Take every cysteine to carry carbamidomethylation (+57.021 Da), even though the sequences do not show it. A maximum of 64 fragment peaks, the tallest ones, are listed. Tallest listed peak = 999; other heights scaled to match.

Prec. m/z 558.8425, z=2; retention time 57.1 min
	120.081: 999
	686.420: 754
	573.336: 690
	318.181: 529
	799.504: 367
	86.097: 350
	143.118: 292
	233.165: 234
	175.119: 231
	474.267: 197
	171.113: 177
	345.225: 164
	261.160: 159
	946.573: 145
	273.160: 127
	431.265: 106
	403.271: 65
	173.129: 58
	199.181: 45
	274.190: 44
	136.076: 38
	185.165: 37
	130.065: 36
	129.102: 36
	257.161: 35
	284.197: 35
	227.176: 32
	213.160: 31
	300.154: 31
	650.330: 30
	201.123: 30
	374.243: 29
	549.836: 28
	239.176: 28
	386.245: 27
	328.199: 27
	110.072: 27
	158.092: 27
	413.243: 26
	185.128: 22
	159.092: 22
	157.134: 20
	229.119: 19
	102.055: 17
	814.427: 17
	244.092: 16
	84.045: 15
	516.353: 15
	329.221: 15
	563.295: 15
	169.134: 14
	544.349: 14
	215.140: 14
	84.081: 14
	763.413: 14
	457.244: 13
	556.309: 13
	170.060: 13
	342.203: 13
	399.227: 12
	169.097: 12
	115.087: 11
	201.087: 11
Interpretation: GLFLIVEAVR 99%
Elemental formula: C53H89N13O13
Theoretical neutral mass: 1115.6703 Da
Explained intensity: 90%
Cleavages seen: 8 of 9
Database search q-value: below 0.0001
Protein: Thiolase (FRAAL3420, Q0RK94)
Residues: 335-344
Protein's organism: Frankia alni
Fragment matches: [(175.119, "y1"), (274.190, "y2"), (345.225, "y3"), (474.267, "y4"), (573.336, "y5"), (686.420, "y6"), (799.504, "y7"), (946.573, "y8"), (171.113, "b2"), (318.181, "b3"), (431.265, "b4"), (544.349, "b5"), (158.092, "y1-17"), (257.161, "y2-17"), (328.199, "y3-17"), (457.244, "y4-17"), (556.309, "y5-17"), (143.118, "a2"), (403.271, "a4"), (516.353, "a5"), (549.836, "prec-18(2+)"), (185.165, "internal IV-28"), (199.181, "internal LI-28"), (201.087, "internal EA"), (201.123, "internal VE-28"), (213.160, "internal IV"), (227.176, "internal LI"), (229.119, "internal VE"), (233.165, "internal LF-28"), (261.160, "internal LF"), (300.154, "internal VEA"), (342.203, "internal IVE"), (374.243, "internal LFL"), (84.045, "Imm-E-18"), (86.097, "Imm-L/I"), (102.055, "Imm-E"), (120.081, "Imm-F")]

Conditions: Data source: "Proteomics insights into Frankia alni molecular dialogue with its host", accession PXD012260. The sample under study is from Frankia alni ACN14a. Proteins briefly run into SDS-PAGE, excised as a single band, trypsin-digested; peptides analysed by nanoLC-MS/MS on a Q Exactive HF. Experimental condition: strain: ACN14a. Enzyme used for proteolysis: trypsin.